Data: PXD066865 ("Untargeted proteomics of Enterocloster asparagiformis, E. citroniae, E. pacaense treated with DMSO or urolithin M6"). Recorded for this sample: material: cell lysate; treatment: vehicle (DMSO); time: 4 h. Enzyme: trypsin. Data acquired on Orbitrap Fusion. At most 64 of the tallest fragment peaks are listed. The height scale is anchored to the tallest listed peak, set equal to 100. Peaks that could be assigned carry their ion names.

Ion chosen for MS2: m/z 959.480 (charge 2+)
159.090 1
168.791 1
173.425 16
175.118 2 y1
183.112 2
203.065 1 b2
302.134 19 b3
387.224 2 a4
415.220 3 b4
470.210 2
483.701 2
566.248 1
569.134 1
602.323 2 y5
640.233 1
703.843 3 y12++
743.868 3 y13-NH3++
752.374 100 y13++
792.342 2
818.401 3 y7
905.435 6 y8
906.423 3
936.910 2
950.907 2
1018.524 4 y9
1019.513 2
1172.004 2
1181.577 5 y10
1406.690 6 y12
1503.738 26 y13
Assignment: SDVIPPQYISSEANIER
Estimated confidence: firm
Modifications: none
Chemical formula: C83H132N22O30
Cleavages seen: 10 of 16
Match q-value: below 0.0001
Source protein: Glucose-1-phosphate adenylyltransferase (glgC, A0ABV1D830)
Organism: Enterocloster hominis
Observed mass: 1916.945 Da